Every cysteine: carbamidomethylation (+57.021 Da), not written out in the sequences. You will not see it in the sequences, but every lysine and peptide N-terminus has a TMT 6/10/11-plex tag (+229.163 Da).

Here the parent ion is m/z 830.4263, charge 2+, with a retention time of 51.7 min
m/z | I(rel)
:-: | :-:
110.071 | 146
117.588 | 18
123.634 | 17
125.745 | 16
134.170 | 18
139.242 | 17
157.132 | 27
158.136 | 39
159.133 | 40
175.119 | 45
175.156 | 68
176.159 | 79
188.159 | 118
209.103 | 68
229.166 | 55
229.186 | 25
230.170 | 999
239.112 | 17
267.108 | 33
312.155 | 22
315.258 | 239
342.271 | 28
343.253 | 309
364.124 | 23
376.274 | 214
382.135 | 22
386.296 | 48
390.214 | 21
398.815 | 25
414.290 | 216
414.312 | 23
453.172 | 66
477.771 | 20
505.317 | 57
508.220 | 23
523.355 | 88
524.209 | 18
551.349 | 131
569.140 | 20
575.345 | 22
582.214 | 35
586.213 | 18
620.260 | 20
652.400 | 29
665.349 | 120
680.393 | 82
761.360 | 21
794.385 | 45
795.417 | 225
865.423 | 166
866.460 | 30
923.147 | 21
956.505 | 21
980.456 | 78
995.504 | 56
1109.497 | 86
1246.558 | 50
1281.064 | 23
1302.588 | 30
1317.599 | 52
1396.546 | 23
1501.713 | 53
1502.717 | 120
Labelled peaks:
376.274: y(1)+
505.317: y(2)+
665.349: y(3)+
794.385: y(4)+
865.423: y(5)+
980.456: y(6)+
1109.497: y(7)+
1246.558: y(8)+
1317.599: y(9)+
343.253: b(1)+
414.290: b(2)+
551.349: b(3)+
680.393: b(4)+
795.417: b(5)+
866.460: b(6)+
995.504: b(7)+
315.258: a(1)+
386.296: a(2)+
523.355: a(3)+
652.400: a(4)+
209.103: int AH
239.112: int HE-CO
267.108: int HE
364.124: int HED-H2O
382.135: int HED
453.172: int AHED
110.071: imm. H
230.170: whole tag
ID: LAHEDAECEK - 0.99
Mods: only the fixed ones
Formula: C64[13C]8H116N16[15N]2O24S
Calculated mass: 1658.8340 Da
Precursor mass error: +2.5 ppm
Intensity explained: 76%
Backbone bonds with an ion: 9 of 9
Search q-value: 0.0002
Source protein: ATP-binding cassette sub-family F member 2 (ABCF2, Q9UG63)
Location: 179-188
Protein's organism: Homo sapiens
Measured neutral mass: 1658.838 Da
Order not fixed by the main ion series: none

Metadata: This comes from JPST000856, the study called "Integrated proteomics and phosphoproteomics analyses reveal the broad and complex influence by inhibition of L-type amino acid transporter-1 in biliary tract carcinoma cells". The specimen is from Homo sapiens. Conditions of this sample: strain: KKU-213; material: biliary tract cancer cells; extract: whole proteome. The protein sample was treated with trypsin for digestion. Data acquired on Q Exactive.